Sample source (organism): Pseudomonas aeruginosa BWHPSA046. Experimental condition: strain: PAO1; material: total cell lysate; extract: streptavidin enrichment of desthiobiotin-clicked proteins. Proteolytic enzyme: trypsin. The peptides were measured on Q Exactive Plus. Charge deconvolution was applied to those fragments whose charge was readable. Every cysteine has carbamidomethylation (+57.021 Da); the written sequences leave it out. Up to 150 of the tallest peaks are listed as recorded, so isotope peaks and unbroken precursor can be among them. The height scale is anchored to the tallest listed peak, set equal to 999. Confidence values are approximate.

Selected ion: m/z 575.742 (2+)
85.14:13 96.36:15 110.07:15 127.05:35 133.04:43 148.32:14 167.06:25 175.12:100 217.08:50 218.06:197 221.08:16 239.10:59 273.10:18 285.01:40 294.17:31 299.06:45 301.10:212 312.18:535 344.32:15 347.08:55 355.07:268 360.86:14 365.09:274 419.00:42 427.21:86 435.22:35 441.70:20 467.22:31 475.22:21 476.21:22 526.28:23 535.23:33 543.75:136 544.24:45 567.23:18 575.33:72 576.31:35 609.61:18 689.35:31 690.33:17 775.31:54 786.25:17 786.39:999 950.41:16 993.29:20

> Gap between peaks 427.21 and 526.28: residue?
Observed difference: 99.07. Matching residue: valine (V). Residue mass: 99.07.

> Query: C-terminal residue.
That is arginine (R).

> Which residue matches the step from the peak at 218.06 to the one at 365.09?
The residue matching the gap of 147.03 is methionine (M) with oxidation, residue mass 147.04.

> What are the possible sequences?
CGM[+15.9949]PYVDHR 0.99

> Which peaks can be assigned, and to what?
175.12 y1, 312.18 y2, 427.21 y3, 526.28 y4, 786.39 y6, 467.22 y7^2, 218.06 b2, 365.09 b3, 294.17 y2-H2O, 435.22 y7-CH4SO^2, 301.10 b3-CH4SO, 347.08 b3-H2O, 775.31 b7-CH4SO, 133.04 a1, 543.75 parent-CH4SO^2, 567.23 parent-NH3^2, 475.22 internal PYVD, 110.07 immonium H